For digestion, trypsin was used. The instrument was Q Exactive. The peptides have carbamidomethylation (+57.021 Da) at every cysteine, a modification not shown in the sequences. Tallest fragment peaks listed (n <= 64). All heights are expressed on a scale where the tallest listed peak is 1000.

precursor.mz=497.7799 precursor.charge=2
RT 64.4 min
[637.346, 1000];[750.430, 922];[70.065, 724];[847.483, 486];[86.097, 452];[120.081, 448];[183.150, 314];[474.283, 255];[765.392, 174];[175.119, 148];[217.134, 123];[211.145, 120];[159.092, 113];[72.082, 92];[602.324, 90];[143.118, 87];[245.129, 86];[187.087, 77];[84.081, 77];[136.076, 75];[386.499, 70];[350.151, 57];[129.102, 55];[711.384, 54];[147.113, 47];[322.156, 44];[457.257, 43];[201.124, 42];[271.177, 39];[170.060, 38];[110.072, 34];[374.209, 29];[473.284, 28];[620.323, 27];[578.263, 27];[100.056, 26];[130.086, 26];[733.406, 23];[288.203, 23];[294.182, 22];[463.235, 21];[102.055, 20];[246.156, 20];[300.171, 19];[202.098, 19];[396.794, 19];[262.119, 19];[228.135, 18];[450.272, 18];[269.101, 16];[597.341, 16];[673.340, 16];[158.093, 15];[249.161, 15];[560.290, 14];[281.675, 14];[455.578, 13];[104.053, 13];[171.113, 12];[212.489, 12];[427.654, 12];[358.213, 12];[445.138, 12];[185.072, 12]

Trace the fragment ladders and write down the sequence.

Taking the precursor at m/z 497.7799 with its charge of 2+, we get a neutral mass of 993.545 Da.

Starting from water plus a proton (19.018), the y series reads from the C-terminus:
y1 175.119: +156.101 = R
y2 288.203: +113.084 = L/I
y3 474.283: +186.080 = W
y4 637.346: +163.063 = Y
y5 750.430: +113.084 = L/I
y6 847.483: +97.053 = P
Whole peptide (MH+) minus the last y ion: 147.07 = F

Starting from a proton (1.007), the b series reads from the N-terminus:
b2 245.129: +244.122 = perhaps F + P, or L/I + M (order unknown)
b3 358.213: +113.084 = L/I

It matches FPLYWIR, which is 993.544 Da by calculation. Note that the steps do not separate L from I.

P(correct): 0.99
Assignments:
m/z 70.065: Imm-P
m/z 86.097: Imm-L/I
m/z 120.081: Imm-F
m/z 136.076: Imm-Y
m/z 158.093: y1-NH3+
m/z 159.092: Imm-W
m/z 175.119: y1+
m/z 183.150: internal PL-CO
m/z 211.145: internal PL
m/z 217.134: a2+
m/z 245.129: b2+
m/z 271.177: y2-NH3+
m/z 288.203: y2+
m/z 300.171: internal WI
m/z 322.156: internal YW-CO
m/z 350.151: internal YW
m/z 358.213: b3+
m/z 374.209: internal PLY
m/z 457.257: y3-NH3+
m/z 463.235: internal LYW
m/z 474.283: y3+
m/z 560.290: internal PLYW
m/z 620.323: y4-NH3+
m/z 637.346: y4+
m/z 733.406: y5-NH3+
m/z 750.430: y5+
m/z 847.483: y6+